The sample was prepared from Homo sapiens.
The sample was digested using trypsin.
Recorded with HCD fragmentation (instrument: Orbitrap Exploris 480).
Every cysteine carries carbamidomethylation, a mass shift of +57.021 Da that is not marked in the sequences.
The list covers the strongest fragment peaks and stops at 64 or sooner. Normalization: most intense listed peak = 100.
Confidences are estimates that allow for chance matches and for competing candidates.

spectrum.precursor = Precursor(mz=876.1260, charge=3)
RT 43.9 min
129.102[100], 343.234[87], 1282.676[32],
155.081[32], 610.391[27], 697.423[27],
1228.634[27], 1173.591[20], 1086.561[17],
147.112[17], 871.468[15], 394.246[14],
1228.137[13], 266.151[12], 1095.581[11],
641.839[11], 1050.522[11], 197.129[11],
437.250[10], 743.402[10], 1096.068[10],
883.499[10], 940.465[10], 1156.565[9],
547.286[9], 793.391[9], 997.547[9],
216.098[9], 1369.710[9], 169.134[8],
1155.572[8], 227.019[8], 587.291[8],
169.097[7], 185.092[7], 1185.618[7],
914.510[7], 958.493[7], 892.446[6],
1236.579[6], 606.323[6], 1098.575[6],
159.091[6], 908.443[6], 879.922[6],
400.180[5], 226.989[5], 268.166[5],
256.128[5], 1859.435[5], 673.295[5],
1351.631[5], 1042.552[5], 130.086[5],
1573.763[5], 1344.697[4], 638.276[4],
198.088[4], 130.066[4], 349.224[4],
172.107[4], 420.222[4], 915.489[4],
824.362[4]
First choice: (+43.01)-KPPAPPSPVQSQSPSTNWSPAVPVK [45%] / K(+43.01)PPAPPSPVQSQSPSTNWSPAVPVK [40%]
Same sequence; the site is what is uncertain.
Protein match: Serine/arginine repetitive matrix protein 1 (SRRM1, Q8IYB3)
Protein positions: 763-787
Neutral mass: 2625.356 Da
Annotation, taking the likeliest candidate: y1+ (147.11); y3+ (343.23); y6+ (610.39); y7+ (697.42); y8+ (883.50); y9+ (997.55); y10+ (1098.58); y11+ (1185.62); y12+ (1282.68); y12++ (641.84); y13+ (1369.71); y24++ (1228.14); b1+ (172.11); b4+ (437.25); b9+ (914.51); b10+ (1042.55); b13+ (1344.70); y1-H2O+ (129.10); y1-NH3+ (130.09); y21-H2O++ (1086.56); b4-NH3+ (420.22); internal-PA (169.10); internal-PV-CO (169.13); internal-PS (185.09); internal-PV (197.13); internal-QS-H2O (198.09); internal-QS (216.10); internal-SPA (256.13); internal-PPA (266.15); internal-PAV (268.17); internal-SQSP (400.18); internal-PPAPPS (547.29); internal-PPSPVQ (606.32); internal-PSTNWS (673.30); imm. W (159.09); y24++ 13C (1228.63)